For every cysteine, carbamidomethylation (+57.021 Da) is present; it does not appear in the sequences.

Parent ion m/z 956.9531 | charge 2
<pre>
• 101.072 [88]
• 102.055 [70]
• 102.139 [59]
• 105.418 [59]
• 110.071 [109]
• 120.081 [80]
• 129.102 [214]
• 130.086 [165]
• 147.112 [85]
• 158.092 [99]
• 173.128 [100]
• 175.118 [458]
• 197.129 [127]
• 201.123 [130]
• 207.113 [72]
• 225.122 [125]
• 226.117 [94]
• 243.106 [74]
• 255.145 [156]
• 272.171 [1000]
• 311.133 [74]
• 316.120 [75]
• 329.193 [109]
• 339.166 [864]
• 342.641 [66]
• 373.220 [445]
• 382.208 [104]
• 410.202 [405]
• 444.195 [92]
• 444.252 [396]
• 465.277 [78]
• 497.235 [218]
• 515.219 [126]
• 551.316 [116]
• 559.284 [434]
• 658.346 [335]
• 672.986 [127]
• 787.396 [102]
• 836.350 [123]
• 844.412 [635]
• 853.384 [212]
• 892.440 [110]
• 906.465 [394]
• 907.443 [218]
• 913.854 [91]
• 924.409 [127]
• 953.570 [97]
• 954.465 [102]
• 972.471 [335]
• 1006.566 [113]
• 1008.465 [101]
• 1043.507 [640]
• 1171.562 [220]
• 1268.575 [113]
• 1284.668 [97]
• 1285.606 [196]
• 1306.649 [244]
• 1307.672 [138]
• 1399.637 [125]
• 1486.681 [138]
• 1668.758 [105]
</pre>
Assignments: {"a1": 101.072, "imm(E)": 102.055, "y1-NH3": 158.092, "y1": 175.118, "b2-NH3": 225.122, "internal NQ": 243.106, "y2-NH3": 255.145, "y2": 272.171, "b3-NH3": 339.166, "y3": 373.220, "b4-NH3": 410.202, "y4": 444.252, "b5-NH3": 497.235, "y5": 559.284, "y6": 658.346, "y7": 787.396, "y8": 844.412, "b8-NH3": 853.384, "b9-NH3": 924.409, "y9-H2O": 954.465, "y9": 972.471, "y10": 1043.507, "y11": 1171.562, "y12-NH3": 1268.575, "y12": 1285.606, "y13": 1399.637, "y14": 1486.681}
Possible sequences:
- QLNASNNQAQGEVDATPR (confidence 0.99)
Modified residues: none
Theoretical neutral mass: 1911.9035 Da
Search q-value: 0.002
Observed mass: 1911.892 Da
Specificity: one end was not made by the enzyme

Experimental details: The sample originates from Bordetella bronchiseptica. Experimental condition: material: cells; medium: Stainer-Scholte medium. Digestion was done with trypsin. The experiment used Q Exactive as its mass spectrometer.